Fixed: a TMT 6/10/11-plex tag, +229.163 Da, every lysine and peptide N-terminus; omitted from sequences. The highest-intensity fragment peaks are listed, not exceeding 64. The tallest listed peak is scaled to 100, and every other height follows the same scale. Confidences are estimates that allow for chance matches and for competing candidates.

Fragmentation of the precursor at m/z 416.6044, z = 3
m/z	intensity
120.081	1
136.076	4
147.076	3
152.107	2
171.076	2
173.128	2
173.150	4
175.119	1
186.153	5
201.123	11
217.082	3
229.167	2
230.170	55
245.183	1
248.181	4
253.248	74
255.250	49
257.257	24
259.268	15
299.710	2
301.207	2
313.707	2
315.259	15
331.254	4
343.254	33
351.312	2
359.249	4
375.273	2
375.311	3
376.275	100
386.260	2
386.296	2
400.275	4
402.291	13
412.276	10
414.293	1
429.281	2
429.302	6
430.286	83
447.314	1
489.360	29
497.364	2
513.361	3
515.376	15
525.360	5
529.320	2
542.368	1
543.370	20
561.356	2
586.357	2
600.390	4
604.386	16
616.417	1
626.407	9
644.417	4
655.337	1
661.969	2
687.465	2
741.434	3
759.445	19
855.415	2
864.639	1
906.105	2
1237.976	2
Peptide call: LSLTDLK [possible, 50%]; else LSLTDIK [possible, 50%]
Fragment assignments, taking the likeliest candidate: 173.128: internal SL-CO; 201.123: internal SL; 217.082: internal TD; 230.170: cleaved tag; 245.183: y2^2; 315.259: a1; 343.254: b1; 359.249: y1-NH3; 376.275: y1; 402.291: a2; 412.276: b2-H2O; 430.286: b2; 489.360: y2; 515.376: a3; 525.360: b3-H2O; 543.370: b3; 604.386: y3; 626.407: b4-H2O; 644.417: b4; 741.434: b5-H2O; 759.445: b5

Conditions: The analysed material came from Lathyrus oleraceus subsp. oleraceus. Conditions of this sample: material: seed protein isolate. Proteins were proteolysed with trypsin. The mass spectrometer was Q Exactive.